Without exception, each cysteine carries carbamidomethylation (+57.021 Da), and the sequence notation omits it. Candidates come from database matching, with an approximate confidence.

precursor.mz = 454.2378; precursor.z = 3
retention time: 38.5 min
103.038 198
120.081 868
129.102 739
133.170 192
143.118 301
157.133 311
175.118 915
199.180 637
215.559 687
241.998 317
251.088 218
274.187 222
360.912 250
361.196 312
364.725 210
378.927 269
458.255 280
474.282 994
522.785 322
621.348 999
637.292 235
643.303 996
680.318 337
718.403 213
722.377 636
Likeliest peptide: AAEKGDAPFLWR
Chance of being right: 90%
Lower-ranked matches: nothing close
Mods: none | Molecular formula: C63H93N17O17 | Theoretical neutral mass: 1359.6935 Da | Precursor mass error: -1.4 ppm | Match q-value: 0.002 | Precursor neutral mass: 1359.692 Da | Residues the ladder does not order: A1-A7
Assignments: imm(F) 120.081, y1 175.118, y2 361.196, y3 474.282, y4 621.348, b7 643.303, y5 718.403

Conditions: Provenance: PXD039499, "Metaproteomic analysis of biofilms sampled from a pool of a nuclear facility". Biofilms were scraped from the walls of a nuclear facility storage pool at four locations. Each sample was analysed once by metaproteomics to identify taxa and compare the functions of the two main genera. Enzymatic digestion was performed using trypsin. The measurements were made on Q Exactive HF.